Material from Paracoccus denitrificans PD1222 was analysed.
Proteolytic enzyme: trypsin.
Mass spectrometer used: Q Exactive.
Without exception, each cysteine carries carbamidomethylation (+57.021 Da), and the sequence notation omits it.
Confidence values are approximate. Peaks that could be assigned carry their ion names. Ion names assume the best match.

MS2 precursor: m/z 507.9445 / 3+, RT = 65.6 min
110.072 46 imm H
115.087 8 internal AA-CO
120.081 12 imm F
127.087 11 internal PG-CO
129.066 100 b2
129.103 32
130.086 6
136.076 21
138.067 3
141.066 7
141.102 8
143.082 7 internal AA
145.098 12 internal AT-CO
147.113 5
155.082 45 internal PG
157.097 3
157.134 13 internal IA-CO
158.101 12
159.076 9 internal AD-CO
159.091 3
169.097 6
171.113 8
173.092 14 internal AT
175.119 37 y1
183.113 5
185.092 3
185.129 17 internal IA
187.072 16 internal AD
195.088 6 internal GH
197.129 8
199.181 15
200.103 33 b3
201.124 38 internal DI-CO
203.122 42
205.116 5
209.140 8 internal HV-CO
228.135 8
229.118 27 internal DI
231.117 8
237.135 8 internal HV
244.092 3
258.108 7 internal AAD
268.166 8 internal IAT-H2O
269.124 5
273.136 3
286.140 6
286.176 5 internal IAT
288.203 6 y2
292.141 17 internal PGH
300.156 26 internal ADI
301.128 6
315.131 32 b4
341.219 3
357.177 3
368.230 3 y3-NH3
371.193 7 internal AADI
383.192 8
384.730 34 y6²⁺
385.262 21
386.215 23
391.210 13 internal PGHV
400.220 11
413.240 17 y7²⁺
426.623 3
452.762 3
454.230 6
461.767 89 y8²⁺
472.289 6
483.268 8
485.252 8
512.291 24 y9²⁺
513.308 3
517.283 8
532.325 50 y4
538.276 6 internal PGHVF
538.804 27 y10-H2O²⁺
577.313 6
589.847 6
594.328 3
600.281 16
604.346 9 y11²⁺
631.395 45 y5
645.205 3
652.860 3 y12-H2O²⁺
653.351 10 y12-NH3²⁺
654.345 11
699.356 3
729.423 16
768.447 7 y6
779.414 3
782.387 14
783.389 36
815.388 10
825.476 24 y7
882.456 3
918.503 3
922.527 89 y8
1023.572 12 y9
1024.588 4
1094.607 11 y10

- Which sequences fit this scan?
  GAADIATPGHVFPLR (0.99)

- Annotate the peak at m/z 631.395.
  m/z 631.395 represents y5, namely the last 5 residues (VFPLR), charge 1+.

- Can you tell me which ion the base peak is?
  That peak, m/z 129.066, is b2: the first 2 residues (GA), charge 1+.

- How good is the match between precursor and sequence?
  The theoretical m/z is 507.9439, which gives an error of +1.1 ppm.